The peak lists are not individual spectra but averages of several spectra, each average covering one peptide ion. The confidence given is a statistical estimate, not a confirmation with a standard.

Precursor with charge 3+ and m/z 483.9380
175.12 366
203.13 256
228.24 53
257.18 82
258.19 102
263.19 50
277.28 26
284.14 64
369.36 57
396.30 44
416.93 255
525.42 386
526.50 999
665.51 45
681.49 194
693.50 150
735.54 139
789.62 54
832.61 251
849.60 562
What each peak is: 175.12 (y1 +R) | 525.42 (y4 +PRP) | 263.19 (y4^2) | 681.49 (y6 +GV) | 849.60 (y8 +PA) | 284.14 (y8^3) | 526.50 (y10^2 +MA) | 735.54 (y7-NH3) | 832.61 (y8-NH3)
Top hit: LDVAMAPAGVPRPR (strong)
Calculated mass: 1448.7922 Da

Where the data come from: Source organism: Zea mays. Tandem mass spectra were obtained by HCD. Fragment masses are of low resolution, good to about 0.5 m/z.